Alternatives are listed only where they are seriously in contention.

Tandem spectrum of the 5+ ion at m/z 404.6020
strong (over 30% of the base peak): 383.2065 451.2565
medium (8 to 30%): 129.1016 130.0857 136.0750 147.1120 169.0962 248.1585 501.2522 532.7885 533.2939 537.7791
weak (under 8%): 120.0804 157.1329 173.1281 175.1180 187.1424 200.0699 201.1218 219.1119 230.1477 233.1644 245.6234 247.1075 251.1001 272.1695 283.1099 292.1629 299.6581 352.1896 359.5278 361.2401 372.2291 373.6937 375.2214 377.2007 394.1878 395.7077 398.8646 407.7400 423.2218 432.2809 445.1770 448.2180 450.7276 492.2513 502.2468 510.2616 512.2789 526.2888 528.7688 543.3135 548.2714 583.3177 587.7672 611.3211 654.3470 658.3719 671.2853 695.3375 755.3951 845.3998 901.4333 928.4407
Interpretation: TNKKDEETGGNVYAHLDK
Assignment confidence: 0.90
Modifications: none
Chemical formula: C85H135N25O32
Theoretical neutral mass: 2017.9705 Da
Mass error: +1.5 ppm
Backbone bonds with an ion: 7 of 17
Source protein: Probable coatomer subunit gamma (copg-1, Q22498)
Neutral mass: 2017.974 Da
Assignments: y1-H2O (129.1016), y1-NH3 (130.0857), imm(Y) (136.0750), y1 (147.1120), y5++ (292.1629), y6++ (373.6937), y3 (375.2214), y7++ (423.2218), y4 (512.2789), y5 (583.3177), b11++ (587.7672), b7 (845.3998), b8-H2O (928.4407)

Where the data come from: Origin (species): Caenorhabditis elegans. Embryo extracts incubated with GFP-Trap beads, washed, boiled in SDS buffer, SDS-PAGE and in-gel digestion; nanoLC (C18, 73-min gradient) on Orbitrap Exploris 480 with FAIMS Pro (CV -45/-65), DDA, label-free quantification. Sample conditions: material: embryos; treatment: heat stress (26 °C); extract: GFP-Trap immunoprecipitation. Protein digestion was performed with trypsin. Setup: Orbitrap Exploris 480, HCD.